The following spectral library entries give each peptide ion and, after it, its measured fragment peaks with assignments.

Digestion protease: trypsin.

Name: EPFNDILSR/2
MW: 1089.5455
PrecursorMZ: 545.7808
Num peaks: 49
103.123 8
110.071 3
120.080 38 immonium F
129.102 28
136.076 4
143.104 6
147.113 5
156.149 4
171.107 5
174.158 17
175.135 10
181.097 13
185.164 3
187.127 2
199.107 4 a2
201.123 3
203.104 3
209.092 12 b2-H2O
217.115 7
230.115 2
234.124 2
245.126 3 y2-NH3
262.146 17 y2
320.158 4
348.154 12
360.120 4
366.164 14
375.235 21 y3
394.159 57
395.171 25
412.171 48
429.233 8 int DILS
447.195 4
474.289 100
488.321 17 y4
568.204 4
585.249 10
603.348 18 y5
717.387 26 y6
785.301 19
847.433 9 y7-NH3
864.457 22 y7
873.395 4
889.429 6
911.546 13
954.492 6
961.509 8 y8
982.494 11
999.513 5
Chance of being right: 99%

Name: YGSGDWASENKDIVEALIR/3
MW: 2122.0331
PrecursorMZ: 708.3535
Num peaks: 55
102.055 2 immonium E
120.081 6
129.101 8
136.075 70 immonium Y
148.075 4
159.090 9 immonium W
175.119 7 y1
193.097 8 a2
201.123 2
204.088 1
221.092 16 b2
226.113 3
237.091 3
243.144 2 int NK
258.124 1 int WA
260.088 2 int SGD
288.202 2 y2
289.127 3
302.114 1 int DW
308.124 2 b3
317.107 3 int GSGD
472.320 11 y4
516.262 3
526.258 4
534.273 3
544.262 13
562.273 24
569.280 3
572.256 12
590.268 27
597.267 4
601.368 19 y5
608.278 29
615.279 4
618.261 7
633.318 2
636.272 100
643.283 3
689.327 5
700.437 23 y6
813.524 14 y7
928.549 24 y8
1056.644 7 y9
1170.678 3
1170.684 11 y10
1299.734 5 y11
1386.756 28 y12
1457.797 18 y13
1457.807 4
1643.874 22 y14
1758.902 7 y15
1815.920 14 y16
1902.957 29 y17
1941.960 11 y18-H2O
1959.977 47 y18
Chance of being right: 99%

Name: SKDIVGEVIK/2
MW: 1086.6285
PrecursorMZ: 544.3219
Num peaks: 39
102.055 1 immonium E
110.071 1
120.081 2
129.102 99 y1-H2O
147.112 15 y1
169.120 2
171.104 5
175.102 2
187.091 2
199.104 4 b2-NH3
201.124 2 int DI-CO
216.134 24 b2
229.119 3 int DI
242.186 1 y2-H2O
244.129 1 int KD
260.198 11 y2
272.124 5
286.140 11 int VGE
313.151 5 b3-H2O
328.187 2 int DIV
331.161 19 b3
359.267 8 y3
385.208 9 int DIVG
399.226 4 int IVGE
416.253 4 a4
444.246 6 b4
498.294 3
514.255 7
613.320 9
644.400 35 y6
726.410 2
729.371 6 b7
757.481 25 y7
828.448 9 b8
872.508 100 y8
941.542 3 b9
983.583 2 y9-NH3
1000.608 11 y9
1087.641 37 precursor
Chance of being right: 99%

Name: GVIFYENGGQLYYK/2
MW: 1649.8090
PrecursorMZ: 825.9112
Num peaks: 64
110.071 9
120.081 19 immonium F
129.101 86 a2
136.076 20 immonium Y
147.111 18 y1
169.075 10
174.160 53
186.088 16
213.096 16
230.114 100
233.165 12
270.176 34 b3
283.145 14
310.175 15 y2
313.187 12
473.240 15 y3
564.161 8
586.326 10 y4
595.309 26
623.325 9
633.304 10
641.334 11
651.317 25
661.307 7
669.327 36
679.313 23
687.335 21
697.324 41
708.391 16
715.334 41
725.315 18
733.351 10
743.330 31
745.244 14
752.371 10
761.346 18
771.396 11 y6
828.426 22 y7
908.398 8
925.430 7 y8-NH3
935.521 15
942.468 32 y8
1006.549 19
1053.493 12 y9-H2O
1071.508 44 y9
1107.604 20
1217.580 8
1234.581 48 y10
1369.645 7
1381.642 30 y11
1411.693 10
1439.719 9
1457.726 10
1461.688 10
1480.694 7
1507.731 13
1525.705 8
1531.737 8
1549.743 8
1559.726 16
1577.718 33
1595.743 25
1613.754 22
1631.787 10
Chance of being right: 99%

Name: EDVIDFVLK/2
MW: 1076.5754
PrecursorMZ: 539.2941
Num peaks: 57
102.028 23
110.071 14
120.080 61 immonium F
129.101 44 y1-H2O
130.081 13
133.061 11
136.076 26
149.045 9
155.081 8
157.133 10
159.091 12
173.128 19
175.119 10
183.149 25
185.155 25
187.144 11
199.072 26
201.124 15
211.144 34
213.159 14
215.139 10
217.082 15 a2
220.093 8
227.066 38 b2-H2O
233.128 25
235.108 15
243.134 11
245.077 27 b2
249.160 16
254.150 7
261.119 38
263.102 22
277.155 18
292.160 8
293.218 39
298.139 16
329.149 10
341.147 9
359.265 13 y3
362.172 39 int DFV
376.188 20 int IDF
383.225 7
401.230 15
411.219 24
418.037 10
429.230 57
439.218 20 b4-H2O
447.241 29
457.223 59
457.248 23
475.237 74
493.237 30
503.228 23
506.333 31 y4
521.199 13
621.360 100 y5
734.444 80 y6
Chance of being right: 99%